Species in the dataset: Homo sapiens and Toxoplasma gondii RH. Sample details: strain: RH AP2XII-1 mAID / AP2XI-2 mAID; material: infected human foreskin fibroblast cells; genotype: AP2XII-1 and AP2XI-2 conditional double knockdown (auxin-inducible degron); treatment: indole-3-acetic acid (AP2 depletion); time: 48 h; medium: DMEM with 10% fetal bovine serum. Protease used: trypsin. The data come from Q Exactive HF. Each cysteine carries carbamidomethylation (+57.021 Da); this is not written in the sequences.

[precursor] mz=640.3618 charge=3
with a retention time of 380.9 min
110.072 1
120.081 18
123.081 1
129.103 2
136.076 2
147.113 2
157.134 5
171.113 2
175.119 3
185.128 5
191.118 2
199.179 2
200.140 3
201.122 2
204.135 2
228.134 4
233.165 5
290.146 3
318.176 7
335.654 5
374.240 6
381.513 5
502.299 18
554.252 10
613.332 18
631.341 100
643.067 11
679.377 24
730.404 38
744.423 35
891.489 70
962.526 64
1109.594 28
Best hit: ALLNPTSLFAFLEQNIK
Reliability: confident, 99%
Elemental formula: C90H143N21O25
Monoisotopic mass: 1918.0564 Da
Precursor mass error: +3.7 ppm
Explained intensity: 80%
Cleavages seen: 9 of 16
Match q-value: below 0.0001
Peak identities: 147.113 (y1) | 374.240 (y3) | 502.299 (y4) | 631.341 (y5) | 744.423 (y6) | 891.489 (y7) | 962.526 (y8) | 1109.594 (y9) | 185.128 (b2) | 129.103 (y1-H2O) | 613.332 (y5-H2O) | 679.377 (b7-H2O) | 157.134 (a2) | 200.140 (LN-CO internal) | 201.122 (SL internal) | 228.134 (LN internal) | 120.081 (imm. F)